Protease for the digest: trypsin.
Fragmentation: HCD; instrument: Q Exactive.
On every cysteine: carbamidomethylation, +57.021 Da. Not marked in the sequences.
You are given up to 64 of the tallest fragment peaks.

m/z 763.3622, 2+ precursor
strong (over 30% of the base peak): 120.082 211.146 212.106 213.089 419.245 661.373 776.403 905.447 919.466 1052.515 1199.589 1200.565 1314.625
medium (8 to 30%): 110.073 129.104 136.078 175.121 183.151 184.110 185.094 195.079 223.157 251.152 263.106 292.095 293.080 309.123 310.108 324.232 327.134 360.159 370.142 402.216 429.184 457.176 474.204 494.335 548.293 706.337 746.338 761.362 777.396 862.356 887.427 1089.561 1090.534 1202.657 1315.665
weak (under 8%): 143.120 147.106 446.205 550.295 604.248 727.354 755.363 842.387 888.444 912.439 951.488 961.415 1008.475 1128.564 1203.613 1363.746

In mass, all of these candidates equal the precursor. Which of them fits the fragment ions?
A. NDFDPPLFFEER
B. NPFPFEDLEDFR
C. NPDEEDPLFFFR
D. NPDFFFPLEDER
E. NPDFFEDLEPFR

Which one? E, NPDFFEDLEPFR. Matched b and y ions stand at 3 for A, 4 for B, 6 for C, 9 for D and 13 for E.

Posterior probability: 99%
Peak labels: 175.121 (y1), 419.245 (y3), 548.293 (y4), 661.373 (y5), 776.403 (y6), 905.447 (y7), 1052.515 (y8), 1199.589 (y9), 1314.625 (y10), 706.337 (y11²⁺), 212.106 (b2), 327.134 (b3), 474.204 (b4), 402.216 (y3-NH3), 195.079 (b2-NH3), 309.123 (b3-H2O), 310.108 (b3-NH3), 457.176 (b4-NH3), 604.248 (b5-NH3), 184.110 (a2), 446.205 (a4), 185.094 (internal PD-CO), 213.089 (internal PD), 263.106 (internal DF), 360.159 (internal PDF), 120.082 (imm(F))